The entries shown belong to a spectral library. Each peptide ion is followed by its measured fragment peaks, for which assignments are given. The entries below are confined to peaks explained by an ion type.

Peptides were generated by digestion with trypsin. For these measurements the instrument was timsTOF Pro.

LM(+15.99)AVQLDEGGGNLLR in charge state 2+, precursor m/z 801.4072
288.205 / 53 y2
332.167 / 181 b3
431.232 / 132 b4
586.313 / 55 y11^2
672.366 / 124 b6
686.391 / 73 y7
787.390 / 41 b7
815.428 / 203 y8
930.457 / 411 y9
1043.541 / 315 y10
1154.578 / 104 y11-17
1171.590 / 525 y11
1601.822 / 999 parent
Match probability: 0.99

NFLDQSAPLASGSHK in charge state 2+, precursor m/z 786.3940
234.126 / 84 a2
262.115 / 53 b2
358.171 / 32 b3-17
473.200 / 66 b4-17
490.231 / 109 b4
504.239 / 41 FLDQ internal
515.251 / 62 y5
586.286 / 97 y6
600.266 / 61 b5-18
699.379 / 39 y7
705.308 / 52 b6
758.341 / 169 b7-18
776.350 / 70 b7
777.379 / 226 parent-18^2
796.426 / 321 y8
850.452 / 56 y9-17
867.466 / 77 y9
936.475 / 46 y10-18
954.495 / 285 y10
1082.552 / 187 y11
1197.572 / 318 y12
1288.617 / 53 b13
1310.646 / 89 y13
1571.779 / 999 parent
Match probability: 0.99

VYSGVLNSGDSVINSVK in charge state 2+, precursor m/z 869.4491
235.146 / 70 a2
315.162 / 92 LNS internal
332.164 / 95 b3-18
447.258 / 113 y4
478.261 / 210 a5
488.244 / 95 b5-18
506.259 / 240 b5
560.332 / 298 y5
619.342 / 176 b6
659.409 / 70 y6
733.385 / 107 b7
746.434 / 209 y7
860.444 / 150 parent-18^2
901.467 / 261 y9-17
918.481 / 719 y9
1005.514 / 778 y10
1102.547 / 200 y11-17
1119.551 / 999 y11
1232.641 / 797 y12
1331.701 / 137 y13
1457.750 / 148 y15-18
1458.753 / 198 y15-17
1475.751 / 969 y15
1621.806 / 215 y16-17
1638.818 / 155 y16
1737.880 / 913 parent
Match probability: 0.99

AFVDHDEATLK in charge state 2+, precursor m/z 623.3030
587.793 / 179 y10^2
667.281 / 185 b6-18
685.292 / 105 b6
786.345 / 115 a7
814.347 / 327 b7
928.430 / 999 y8
968.413 / 167 b9-18
986.425 / 429 b9
1009.488 / 294 y9-18
1027.486 / 908 y9
Match probability: 0.98